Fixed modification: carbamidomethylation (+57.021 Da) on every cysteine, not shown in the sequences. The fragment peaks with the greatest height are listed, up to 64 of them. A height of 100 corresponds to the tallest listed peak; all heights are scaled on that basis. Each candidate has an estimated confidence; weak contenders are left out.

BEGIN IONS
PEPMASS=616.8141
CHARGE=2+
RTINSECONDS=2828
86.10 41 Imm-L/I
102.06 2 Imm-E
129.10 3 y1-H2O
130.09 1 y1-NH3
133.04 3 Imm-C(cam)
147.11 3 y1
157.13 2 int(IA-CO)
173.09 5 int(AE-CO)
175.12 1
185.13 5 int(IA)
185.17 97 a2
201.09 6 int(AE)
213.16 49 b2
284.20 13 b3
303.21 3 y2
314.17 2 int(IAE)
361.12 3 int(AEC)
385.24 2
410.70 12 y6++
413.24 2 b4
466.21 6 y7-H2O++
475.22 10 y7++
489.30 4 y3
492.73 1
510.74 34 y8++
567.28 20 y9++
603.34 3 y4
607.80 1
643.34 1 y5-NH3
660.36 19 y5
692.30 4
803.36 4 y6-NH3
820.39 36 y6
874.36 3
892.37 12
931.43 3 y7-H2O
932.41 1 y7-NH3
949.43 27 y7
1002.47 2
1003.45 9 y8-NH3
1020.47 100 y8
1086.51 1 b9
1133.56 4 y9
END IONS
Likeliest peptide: VIAECGNWRK (99%)
Modifications: only the fixed ones | Precursor error: +0.4 ppm | Bonds covered: 9 of 9 | From protein: NAD(P)H-quinone oxidoreductase subunit N, chloroplastic (ndhN, Q9LVM2) | Residues: 184-193 | Neutral mass: 1231.614 Da

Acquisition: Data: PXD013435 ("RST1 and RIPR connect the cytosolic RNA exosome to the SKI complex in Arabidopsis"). Sampled organism(s): Arabidopsis thaliana. Conditions of this sample: strain: Col-0; material: flower buds. Digested with trypsin. Instrument of acquisition: Q Exactive.